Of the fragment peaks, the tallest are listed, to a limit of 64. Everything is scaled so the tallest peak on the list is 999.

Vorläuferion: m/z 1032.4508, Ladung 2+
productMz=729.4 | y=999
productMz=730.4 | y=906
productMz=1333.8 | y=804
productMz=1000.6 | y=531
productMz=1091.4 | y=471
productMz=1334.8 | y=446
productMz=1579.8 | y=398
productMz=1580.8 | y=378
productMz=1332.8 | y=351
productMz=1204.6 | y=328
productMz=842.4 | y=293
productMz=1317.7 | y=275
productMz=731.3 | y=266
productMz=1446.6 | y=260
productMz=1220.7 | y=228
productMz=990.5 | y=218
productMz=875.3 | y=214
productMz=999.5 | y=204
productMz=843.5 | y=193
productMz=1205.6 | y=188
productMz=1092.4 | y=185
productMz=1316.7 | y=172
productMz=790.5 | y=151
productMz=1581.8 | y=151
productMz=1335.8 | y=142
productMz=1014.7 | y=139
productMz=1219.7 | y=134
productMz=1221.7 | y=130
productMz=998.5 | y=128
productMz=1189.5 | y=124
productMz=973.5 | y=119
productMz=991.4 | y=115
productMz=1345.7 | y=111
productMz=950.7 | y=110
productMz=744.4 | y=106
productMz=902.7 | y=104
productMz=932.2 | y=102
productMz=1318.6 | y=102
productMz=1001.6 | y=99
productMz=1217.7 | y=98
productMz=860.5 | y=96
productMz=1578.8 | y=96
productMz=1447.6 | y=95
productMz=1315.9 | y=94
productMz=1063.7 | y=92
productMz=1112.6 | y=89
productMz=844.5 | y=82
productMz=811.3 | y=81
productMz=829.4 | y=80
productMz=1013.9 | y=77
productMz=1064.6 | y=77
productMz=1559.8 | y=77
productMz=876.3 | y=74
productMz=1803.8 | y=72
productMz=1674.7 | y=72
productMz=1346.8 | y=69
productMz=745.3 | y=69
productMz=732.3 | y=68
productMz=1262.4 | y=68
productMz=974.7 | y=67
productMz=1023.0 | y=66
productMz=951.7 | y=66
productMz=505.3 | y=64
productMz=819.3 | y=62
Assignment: YPEDIELLTDMGM(ox)DSYR (0.60); YPEDIELLTDM(ox)GMDSYR (0.35)
Precursor neutral mass: 2062.887 Da
Fragment ions for the first candidate:
505.3  b4
729.4  b6-H2O
744.4  y6
842.4  b7-H2O
843.5  b7-H2O M+1
860.5  b7
875.3  y7
876.3  y7 M+1
902.7  y15++
973.5  b8
974.7  b8 M+1
990.5  y8
991.4  y8 M+1
1091.4  y9
1092.4  y9 M+1
1189.5  b10
1204.6  y10
1205.6  y10 M+1
1317.7  y11
1318.6  y11 M+1
1446.6  y12
1447.6  y12 M+1
1559.8  y13
1674.7  y14
1803.8  y15

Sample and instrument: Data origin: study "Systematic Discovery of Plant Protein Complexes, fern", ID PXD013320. organism=Ceratopteris richardii. Sample conditions: run type: fraction series; material: frond extract; extract: native extract, size exclusion chromatography. Protease used: trypsin. Instrument | Orbitrap Fusion. Fragment tolerance: 0.5 m/z.